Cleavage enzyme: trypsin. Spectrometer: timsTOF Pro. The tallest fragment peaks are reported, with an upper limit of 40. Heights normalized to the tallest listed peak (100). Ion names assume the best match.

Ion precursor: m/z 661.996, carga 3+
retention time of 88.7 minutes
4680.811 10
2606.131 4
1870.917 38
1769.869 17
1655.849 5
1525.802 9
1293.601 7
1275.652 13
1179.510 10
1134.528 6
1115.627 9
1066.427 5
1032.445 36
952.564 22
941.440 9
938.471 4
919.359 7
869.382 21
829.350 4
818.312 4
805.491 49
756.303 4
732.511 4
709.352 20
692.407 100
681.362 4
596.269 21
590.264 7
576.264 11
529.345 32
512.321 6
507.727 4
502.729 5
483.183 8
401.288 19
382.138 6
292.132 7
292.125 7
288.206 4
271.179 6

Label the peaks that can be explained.
692.407 y5 | 805.491 y6 | 1870.917 y14 | 1032.445 b8 | 529.345 y4 | 952.564 y7 | 596.269 b5 | 869.382 b7 | 709.352 b6 | 401.288 y3 | 1769.869 y13 | 1275.652 y9 | 1179.510 b9 | 1525.802 y11 | 1115.627 y8 | 483.183 TDEH internal | 590.264 b9^2+ | 382.138 DEH internal | 512.321 y4-17 | 271.179 y2-17 | 681.362 a6 | 507.727 b8-18^2+ | 288.206 y2

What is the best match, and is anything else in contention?
LTDEHIC(+57.02)YFLYQILR, probability 90%

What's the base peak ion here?
Peak m/z 692.407 -> y5: the last 5 residues (YQILR), charge 1+.

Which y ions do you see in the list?
y2, y3, y4, y5, y6, y7, y8, y9, y11, y13 and y14.

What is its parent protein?
Mitogen-activated protein kinase (EDS130_LOCUS19976, A0A814P9D6, Adineta ricciae), residues 133 to 147 (other genes whose proteins hold it: 9).

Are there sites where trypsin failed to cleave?
No site was missed.